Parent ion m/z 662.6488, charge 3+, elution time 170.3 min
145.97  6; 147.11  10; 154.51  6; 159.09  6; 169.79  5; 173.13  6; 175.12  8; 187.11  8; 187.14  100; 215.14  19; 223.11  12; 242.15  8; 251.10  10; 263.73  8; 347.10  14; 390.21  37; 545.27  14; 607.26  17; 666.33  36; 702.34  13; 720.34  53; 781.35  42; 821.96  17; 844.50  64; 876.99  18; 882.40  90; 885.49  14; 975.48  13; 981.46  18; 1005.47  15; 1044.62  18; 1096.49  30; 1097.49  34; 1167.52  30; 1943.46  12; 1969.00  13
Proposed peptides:
1) LC(cam)EGLFVADVTDFEGWK | 0.98
PTMs: carbamidomethylation on C2
Formula: C91H132N20O28S
Cleavages seen: 9 of 16
Protein: Galectin-3-binding protein (LGALS3BP, Q08380)
Taxon: Homo sapiens
Observed mass: 1984.925 Da
Order not fixed by the main ion series: L1-F6, F13-E14, G15-W16
Marked peaks:
y1+	147.11
imm(W)	159.09
internal C(cam)EG	347.10
y3+	390.21
y5+	666.33
b6-H2O+	702.34
b6+	720.34
y6+	781.35
y7+	882.40
y8+	981.46
b9+	1005.47
y9+	1096.49
y9+ 13C	1097.49
y10+	1167.52

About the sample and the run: In terms of species, the sample is from Homo sapiens. Exosomes secreted by four epithelial ovarian cancer cell lines (OVCAR3, OVCAR433, OVCAR5, SKOV3) were profiled by shotgun proteomics to achieve deep coverage. The exosome proteomes were compared with public exosome data and the NCI 60 cell line proteome; each cell line was sampled at different passages with duplicate injections. Sample details: strain: OVCAR433; material: exosomes from cell culture; health: epithelial ovarian cancer; method: Q Exactive LC-MS/MS. How were the ions fragmented? By HCD.